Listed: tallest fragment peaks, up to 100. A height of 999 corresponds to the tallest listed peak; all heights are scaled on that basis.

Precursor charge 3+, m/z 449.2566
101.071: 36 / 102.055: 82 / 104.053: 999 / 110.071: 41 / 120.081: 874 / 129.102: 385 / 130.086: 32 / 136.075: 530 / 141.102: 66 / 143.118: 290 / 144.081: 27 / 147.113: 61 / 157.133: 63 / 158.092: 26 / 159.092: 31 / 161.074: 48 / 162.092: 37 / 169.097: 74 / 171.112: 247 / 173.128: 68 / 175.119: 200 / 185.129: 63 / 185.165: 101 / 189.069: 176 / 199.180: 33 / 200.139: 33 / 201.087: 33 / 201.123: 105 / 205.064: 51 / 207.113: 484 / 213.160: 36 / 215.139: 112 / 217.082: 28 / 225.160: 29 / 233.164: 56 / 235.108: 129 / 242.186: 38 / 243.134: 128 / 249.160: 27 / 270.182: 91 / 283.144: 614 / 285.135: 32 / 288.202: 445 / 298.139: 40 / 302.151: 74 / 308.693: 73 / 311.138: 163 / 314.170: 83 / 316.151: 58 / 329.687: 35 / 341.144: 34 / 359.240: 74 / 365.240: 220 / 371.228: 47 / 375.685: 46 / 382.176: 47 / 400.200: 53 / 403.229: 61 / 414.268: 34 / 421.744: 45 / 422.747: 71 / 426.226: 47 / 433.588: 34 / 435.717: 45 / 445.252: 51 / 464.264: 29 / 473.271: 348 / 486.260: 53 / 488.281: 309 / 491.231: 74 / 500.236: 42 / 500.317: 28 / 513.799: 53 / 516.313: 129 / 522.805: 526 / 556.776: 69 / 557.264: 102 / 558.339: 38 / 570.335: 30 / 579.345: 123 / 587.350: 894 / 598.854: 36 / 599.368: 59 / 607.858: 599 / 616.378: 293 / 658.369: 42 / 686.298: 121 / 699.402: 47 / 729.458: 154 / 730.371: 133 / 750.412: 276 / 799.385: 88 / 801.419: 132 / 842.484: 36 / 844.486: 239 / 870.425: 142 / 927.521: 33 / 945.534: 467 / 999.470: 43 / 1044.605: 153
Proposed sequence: MGIVTDIKEALR, probability 99%
Formula: C58H104N16O18S
Monoisotopic mass: 1344.7435 Da
Mass error: +3.3 ppm
Matched intensity: 49%
Bonds covered: 11 of 11
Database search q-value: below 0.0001
Protein: Biopolymer transporter ExbD (DW712_06355, A0A139KNY0)
Protein positions: 128-139
Taxon: Bacteroides intestinalis
Explained peaks: 175.119: y1; 288.202: y2; 359.240: y3; 488.281: y4; 616.378: y5; 308.693: y5++; 729.458: y6; 844.486: y7; 422.747: y7++; 945.534: y8; 473.271: y8++; 1044.605: y9; 522.805: y9++; 579.345: y10++; 607.858: y11++; 189.069: b2; 302.151: b3; 158.092: y1-NH3; 927.521: y8-H2O; 464.264: y8-H2O++; 513.799: y9-H2O++; 598.854: y11-H2O++; 161.074: a2; 143.118: int GI-CO; 157.133: int AL-CO; 171.112: int GI; 173.128: int VT-CO; 185.129: int AL; 185.165: int IV-CO; 201.087: int EA; 201.123: int VT; 213.160: int IV; 217.082: int TD; 242.186: int IK; 270.182: int GIV; 298.139: int VTD-H2O; 314.170: int EAL; 316.151: int VTD; 371.228: int IKE; 102.055: imm E; 104.053: imm M
Looks chimeric with: SFLEALEMNHR (3+), giving 235.108: b2; 557.264: y4; 686.298: y5; 799.385: y6; 870.425: y7; 999.470: y8

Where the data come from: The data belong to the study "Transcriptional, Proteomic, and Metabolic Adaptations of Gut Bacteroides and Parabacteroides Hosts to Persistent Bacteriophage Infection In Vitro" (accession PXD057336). Peptides were generated by digestion with trypsin. For these measurements the instrument was Orbitrap Exploris 480 and fragmentation was done by HCD.